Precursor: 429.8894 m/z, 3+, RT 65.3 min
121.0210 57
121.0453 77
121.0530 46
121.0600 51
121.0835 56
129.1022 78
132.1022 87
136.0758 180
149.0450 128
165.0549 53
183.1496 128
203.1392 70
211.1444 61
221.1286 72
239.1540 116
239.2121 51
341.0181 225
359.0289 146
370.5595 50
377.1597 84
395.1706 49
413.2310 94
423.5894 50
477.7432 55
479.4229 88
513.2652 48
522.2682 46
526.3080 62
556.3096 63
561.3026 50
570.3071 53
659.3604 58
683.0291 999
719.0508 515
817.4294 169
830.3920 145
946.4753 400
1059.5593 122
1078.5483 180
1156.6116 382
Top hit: MPLESAYRHAL, 99%
Error: +1.7 ppm | Intensity explained: 27% | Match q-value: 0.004 | From protein: Cartilage-associated protein (CRTAP, O75718) | Organism: Homo sapiens | Order not shown by the fragments: S5-A6, Y7-H9
Ion assignments:
121.0210 57 n/a
121.0453 77 n/a
121.0530 46 n/a
121.0600 51 n/a
121.0835 56 n/a
129.1022 78 n/a
132.1022 87 y1+
136.0758 180 immonium Y
149.0450 128 n/a
165.0549 53 n/a
183.1496 128 n/a
203.1392 70 y2+
211.1444 61 n/a
221.1286 72 n/a
239.1540 116 n/a
239.2121 51 n/a
341.0181 225 n/a
359.0289 146 n/a
370.5595 50 n/a
377.1597 84 n/a
395.1706 49 n/a
413.2310 94 n/a
423.5894 50 n/a
477.7432 55 n/a
479.4229 88 n/a
513.2652 48 n/a
522.2682 46 n/a
526.3080 62 n/a
556.3096 63 n/a
561.3026 50 n/a
570.3071 53 n/a
659.3604 58 y5+
683.0291 999 n/a
719.0508 515 n/a
817.4294 169 y7+
830.3920 145 n/a
946.4753 400 y8+
1059.5593 122 y9+
1078.5483 180 n/a
1156.6116 382 y10+

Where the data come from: Organism of origin: Homo sapiens. Sample details: material: primary tumor tissue (colon); clinical group: colorectal adenocarcinoma; extract: HLA class I peptides (W6/32 immunoprecipitation). A protease was not used on the sample before the peptides were measured. Instrument = Orbitrap Ascend.